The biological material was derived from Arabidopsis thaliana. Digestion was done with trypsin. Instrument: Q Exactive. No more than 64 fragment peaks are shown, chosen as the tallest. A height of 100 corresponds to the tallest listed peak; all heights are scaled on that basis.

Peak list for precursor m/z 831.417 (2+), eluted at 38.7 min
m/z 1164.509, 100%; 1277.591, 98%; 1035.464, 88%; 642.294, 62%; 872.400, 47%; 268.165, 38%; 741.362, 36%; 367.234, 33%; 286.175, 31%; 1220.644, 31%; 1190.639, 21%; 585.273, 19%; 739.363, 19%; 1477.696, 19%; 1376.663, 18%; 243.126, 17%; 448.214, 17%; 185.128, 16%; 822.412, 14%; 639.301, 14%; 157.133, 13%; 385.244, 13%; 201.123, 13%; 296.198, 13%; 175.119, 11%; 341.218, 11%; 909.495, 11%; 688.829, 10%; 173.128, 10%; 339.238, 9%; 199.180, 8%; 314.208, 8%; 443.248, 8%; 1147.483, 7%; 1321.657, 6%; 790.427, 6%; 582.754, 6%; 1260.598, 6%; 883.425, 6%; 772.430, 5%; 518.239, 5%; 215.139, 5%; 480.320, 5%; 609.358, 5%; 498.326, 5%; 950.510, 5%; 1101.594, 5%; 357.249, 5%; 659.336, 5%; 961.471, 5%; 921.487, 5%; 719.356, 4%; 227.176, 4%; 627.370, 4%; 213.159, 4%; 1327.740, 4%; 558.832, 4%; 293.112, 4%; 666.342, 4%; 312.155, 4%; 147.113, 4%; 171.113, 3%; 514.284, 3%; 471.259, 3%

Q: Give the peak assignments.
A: y10 at 1164.51 | y11 at 1277.59 | y9 at 1035.46 | y6 at 642.29 | y8 at 872.40 | b3-H2O at 268.17 | y7 at 741.36 | b4-H2O at 367.23 | b3 at 286.18 | y5 at 585.27 | y13^2+ at 739.36 | y13 at 1477.70 | y12 at 1376.66 | y4 at 448.21 | b2 at 185.13 | parent-H2O^2+ at 822.41 | y11^2+ at 639.30 | a2 at 157.13 | b4 at 385.24 | internal TV at 201.12 | internal LTV-H2O at 296.20 | y1 at 175.12 | y12^2+ at 688.83 | internal TV-CO at 173.13 | internal LTV at 314.21 | internal TVLE at 443.25 | y10-NH3 at 1147.48 | b7 at 790.43 | y10^2+ at 582.75 | b7-H2O at 772.43 | y9^2+ at 518.24 | internal LT at 215.14 | b5-H2O at 480.32 | b6-H2O at 609.36 | b5 at 498.33 | a4 at 357.25 | b6 at 627.37 | internal VL at 213.16 | internal EY at 293.11

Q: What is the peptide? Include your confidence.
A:
1) ALTVLEYMVGHGSER 0.99

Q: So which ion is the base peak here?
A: m/z 1164.509, ion y10, the last 10 residues (EYMVGHGSER), charge 1+.

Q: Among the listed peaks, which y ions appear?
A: y1, y4, y5, y6, y7, y8, y9, y10, y11, y12 and y13.